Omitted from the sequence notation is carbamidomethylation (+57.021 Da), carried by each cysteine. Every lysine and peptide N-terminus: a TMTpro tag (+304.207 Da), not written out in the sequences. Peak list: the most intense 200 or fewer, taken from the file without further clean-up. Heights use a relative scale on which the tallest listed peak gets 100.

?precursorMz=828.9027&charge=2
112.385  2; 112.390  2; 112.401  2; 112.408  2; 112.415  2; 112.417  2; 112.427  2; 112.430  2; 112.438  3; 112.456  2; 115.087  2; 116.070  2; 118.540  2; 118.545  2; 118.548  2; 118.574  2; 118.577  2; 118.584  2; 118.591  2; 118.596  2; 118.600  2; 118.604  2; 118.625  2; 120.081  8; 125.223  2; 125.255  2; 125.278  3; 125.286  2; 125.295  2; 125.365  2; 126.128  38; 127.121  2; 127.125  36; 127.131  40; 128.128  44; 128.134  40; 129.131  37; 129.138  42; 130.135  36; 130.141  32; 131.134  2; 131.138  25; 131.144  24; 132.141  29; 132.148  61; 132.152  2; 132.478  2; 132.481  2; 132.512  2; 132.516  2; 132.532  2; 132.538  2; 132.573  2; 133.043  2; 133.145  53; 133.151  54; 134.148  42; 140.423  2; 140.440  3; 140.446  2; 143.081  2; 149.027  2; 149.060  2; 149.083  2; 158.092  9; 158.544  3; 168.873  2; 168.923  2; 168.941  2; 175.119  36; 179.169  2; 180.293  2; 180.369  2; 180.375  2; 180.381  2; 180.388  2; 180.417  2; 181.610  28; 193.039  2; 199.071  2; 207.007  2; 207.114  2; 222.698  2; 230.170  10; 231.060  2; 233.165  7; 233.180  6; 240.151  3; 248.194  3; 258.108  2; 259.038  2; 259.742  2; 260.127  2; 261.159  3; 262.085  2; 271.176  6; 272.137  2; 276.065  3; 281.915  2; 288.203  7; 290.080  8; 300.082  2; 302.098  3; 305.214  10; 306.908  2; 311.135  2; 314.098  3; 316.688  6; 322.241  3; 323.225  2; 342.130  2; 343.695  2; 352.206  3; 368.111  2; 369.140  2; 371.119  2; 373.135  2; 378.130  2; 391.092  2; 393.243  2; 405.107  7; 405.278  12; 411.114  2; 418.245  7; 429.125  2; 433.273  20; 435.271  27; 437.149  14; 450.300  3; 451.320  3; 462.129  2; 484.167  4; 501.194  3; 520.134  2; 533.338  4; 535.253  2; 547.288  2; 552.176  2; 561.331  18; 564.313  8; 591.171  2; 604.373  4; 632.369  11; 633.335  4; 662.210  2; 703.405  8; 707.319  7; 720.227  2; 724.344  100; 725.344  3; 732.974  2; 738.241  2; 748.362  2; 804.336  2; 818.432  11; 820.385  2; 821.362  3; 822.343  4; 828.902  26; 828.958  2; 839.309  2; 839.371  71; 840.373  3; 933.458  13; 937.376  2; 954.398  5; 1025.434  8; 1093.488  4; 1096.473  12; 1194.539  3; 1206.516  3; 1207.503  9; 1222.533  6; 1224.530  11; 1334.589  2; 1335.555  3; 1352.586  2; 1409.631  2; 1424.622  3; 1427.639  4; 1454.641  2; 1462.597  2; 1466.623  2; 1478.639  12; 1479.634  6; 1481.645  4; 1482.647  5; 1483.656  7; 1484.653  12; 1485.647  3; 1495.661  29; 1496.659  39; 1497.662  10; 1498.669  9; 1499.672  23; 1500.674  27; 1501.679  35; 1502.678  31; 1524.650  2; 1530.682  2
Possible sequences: {"QQAADDCEFLR": "99%"}
Modified residues: only the fixed ones; Calculated mass: 1655.7898 Da; Intensity explained: 70%; Cleavages seen: 10 of 10; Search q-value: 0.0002; Source protein: Huntingtin-interacting protein 1 (HIP1, O00291); Protein positions: 424-434; Species: Homo sapiens; Precursor neutral mass: 1655.791 Da; Order not shown by the fragments: none
Annotated peaks: y5 at 724.344; y6 at 839.371; reporter ion at 132.148; reporter ion at 133.151; reporter ion at 133.145; reporter ion at 128.128; reporter ion at 134.148; reporter ion at 129.138; reporter ion at 128.134; reporter ion at 127.131; reporter ion at 126.128; reporter ion at 129.131; reporter ion at 130.135; y1 at 175.119; reporter ion at 127.125; reporter ion at 130.141; reporter ion at 132.141; y3 at 435.271; precursor²⁺ at 828.902; reporter ion at 131.138; reporter ion at 131.144; b1 at 433.273; b2 at 561.331; int. CEF at 437.149; b6 at 933.458; a1 at 405.278; y9 at 1096.473; b3 at 632.369; b5 at 818.432; y10 at 1224.530; cleaved tag at 305.214; y1-NH3 at 158.092; y10-NH3 at 1207.503; y4 at 564.313; immonium F at 120.081; b4 at 703.405; y8 at 1025.434; int. CE at 290.080; y5-NH3 at 707.319; y2 at 288.203; int. DCE at 405.107; y3-NH3 at 418.245; int. FL-CO at 233.165; b8 at 1222.533; y2-NH3 at 271.176; y7 at 954.398; a3 at 604.373; b7 at 1093.488; y6-NH3 at 822.343; a2 at 533.338; y10-H2O at 1206.516; int. DC at 276.065; y5+i at 725.344; y6-H2O at 821.362; int. FL at 261.159; a8 at 1194.539; y6+i at 840.373; int. ADD at 302.098; b9-NH3 at 1352.586; int. CE-CO at 262.085; reporter ion at 132.152; int. AAD at 258.108; int. DDCE at 520.134; int. AADD at 373.135; int. DCEF at 552.176; reporter ion at 127.121; int. DDC at 391.092; y7-NH3 at 937.376; int. AA at 143.081; reporter ion at 131.134; immonium C(cam) at 133.043; int. ADDC at 462.129; precursor-NH3²⁺ at 820.385; int. DD at 231.060; y4-NH3 at 547.288; int. AA-CO at 115.087

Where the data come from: Source species: Homo sapiens. Sample details: material: Merkel cell carcinoma cells. Protein digestion was performed with trypsin. The mass spectrometer used was Orbitrap Eclipse, with HCD as the fragmentation method.